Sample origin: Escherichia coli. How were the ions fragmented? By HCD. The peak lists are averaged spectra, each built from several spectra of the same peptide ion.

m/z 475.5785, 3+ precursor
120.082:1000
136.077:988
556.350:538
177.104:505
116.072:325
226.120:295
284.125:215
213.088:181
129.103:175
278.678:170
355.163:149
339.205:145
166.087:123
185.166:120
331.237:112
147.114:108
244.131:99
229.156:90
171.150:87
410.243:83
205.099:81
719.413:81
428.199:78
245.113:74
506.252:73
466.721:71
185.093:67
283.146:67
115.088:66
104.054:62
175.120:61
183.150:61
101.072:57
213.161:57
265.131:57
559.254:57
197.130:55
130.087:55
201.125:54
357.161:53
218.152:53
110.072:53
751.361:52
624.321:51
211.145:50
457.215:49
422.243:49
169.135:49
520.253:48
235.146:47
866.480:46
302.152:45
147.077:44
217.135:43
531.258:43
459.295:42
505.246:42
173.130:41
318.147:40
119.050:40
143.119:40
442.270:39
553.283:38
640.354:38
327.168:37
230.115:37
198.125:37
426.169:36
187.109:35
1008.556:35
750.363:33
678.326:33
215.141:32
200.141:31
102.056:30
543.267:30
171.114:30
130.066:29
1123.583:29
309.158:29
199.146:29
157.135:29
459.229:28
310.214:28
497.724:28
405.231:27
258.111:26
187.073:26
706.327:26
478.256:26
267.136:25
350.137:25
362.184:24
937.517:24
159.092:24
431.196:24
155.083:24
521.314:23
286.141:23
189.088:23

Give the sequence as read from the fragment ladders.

The precursor at m/z 475.5785 with charge 3+ has a neutral mass of 1423.714 Da.

The y ions, taken from the C-terminus, build up from water plus a proton (19.018):
y1 147.114: +128.096 = K
y2 218.152: +71.038 = A
y3 331.237: +113.085 = L/I
y4 459.295: +128.058 = Q
y5 556.350: +97.055 = P
y6 719.413: +163.063 = Y
y7 866.480: +147.067 = F
y8 937.517: +71.037 = A
y9 1008.556: +71.039 = A
y10 1123.583: +115.027 = D
The whole peptide (MH+) lies 301.14 above the last y ion, matching an unread stretch

The b ions, taken from the N-terminus, build up from a proton (1.007):
b2 205.099: +204.092 = a gap that could be F + G
b3 302.152: +97.053 = P
b 559.254: +257.102 = a gap that could be A + W, or E + Q
b 706.327: +147.073 = F

These singly charged ions give only part of the sequence: <204.092>PDAAFYPQLAK. L is written for L/I.

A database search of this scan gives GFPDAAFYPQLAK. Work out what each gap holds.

- GF: calculated 204.090, observed 204.092
Whole peptide: calculated 1423.714 Da, measured 1423.714.

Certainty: 0.99
Fragment annotation: immonium Q 101.07 | immonium F 120.08 | y1-H2O 129.10 | y1-NH3 130.09 | immonium Y 136.08 | y1 147.11 | a2 177.10 | int PD-CO 185.09 | int DA 187.07 | int PQ-CO 198.13 | y2-H2O 200.14 | y2-NH3 201.13 | b2 205.10 | int PD 213.09 | y2 218.15 | int PQ 226.12 | int DAA 258.11 | y5²⁺ 278.68 | int PDA 284.13 | b3 302.15 | y3 331.24 | int PQL 339.21 | int PDAA 355.16 | int PQLA 410.24 | int FPDA 431.20 | y4-NH3 442.27 | y4 459.30 | a6 531.26 | y5 556.35 | b6 559.25 | a7 678.33 | b7 706.33 | y6 719.41 | y7 866.48 | y8 937.52 | y9 1008.56 | y10 1123.58